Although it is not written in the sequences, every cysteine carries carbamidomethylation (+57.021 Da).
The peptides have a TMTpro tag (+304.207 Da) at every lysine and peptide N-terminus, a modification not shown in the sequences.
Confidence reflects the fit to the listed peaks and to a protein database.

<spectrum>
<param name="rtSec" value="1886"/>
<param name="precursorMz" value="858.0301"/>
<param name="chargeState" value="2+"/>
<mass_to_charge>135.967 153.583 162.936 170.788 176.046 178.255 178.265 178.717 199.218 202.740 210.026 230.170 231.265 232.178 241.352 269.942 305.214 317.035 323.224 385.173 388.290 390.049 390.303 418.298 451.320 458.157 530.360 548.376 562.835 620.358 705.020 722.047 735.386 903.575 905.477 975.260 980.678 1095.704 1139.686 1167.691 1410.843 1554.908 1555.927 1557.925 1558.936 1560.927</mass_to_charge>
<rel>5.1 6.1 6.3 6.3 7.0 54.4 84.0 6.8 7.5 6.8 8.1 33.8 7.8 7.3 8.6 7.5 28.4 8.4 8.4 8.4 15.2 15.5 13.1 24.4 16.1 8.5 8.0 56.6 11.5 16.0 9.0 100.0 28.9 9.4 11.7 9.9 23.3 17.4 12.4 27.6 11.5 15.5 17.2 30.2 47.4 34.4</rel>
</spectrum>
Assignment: LSDDKPK
Conf.: near certain
Modifications: only the fixed ones
Calculated monoisotopic mass: 1714.0447 Da
Mass error: +0.6 ppm
Bonds covered: 5 of 6
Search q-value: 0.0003
Species: Mus musculus
Stretches of unproven order: S2-D3
Explained peaks: 305.21 [whole tag], 390.30 [a1], 418.30 [b1], 451.32 [y1], 530.36 [y2-18], 548.38 [y2], 620.36 [b3], 735.39 [b4], 980.68 [y3], 1095.70 [y4], 1167.69 [b5]

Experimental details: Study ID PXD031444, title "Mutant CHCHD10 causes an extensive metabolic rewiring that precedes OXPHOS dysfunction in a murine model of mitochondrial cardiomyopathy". The sample analysed here came from Mus musculus. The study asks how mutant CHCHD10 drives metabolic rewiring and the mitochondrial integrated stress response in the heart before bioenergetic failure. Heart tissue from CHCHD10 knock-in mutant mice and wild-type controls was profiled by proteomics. Conditions of this sample: material: heart. The digest was prepared with trypsin. Mass spectrometer: Orbitrap Fusion Lumos. Fragmentation method: HCD.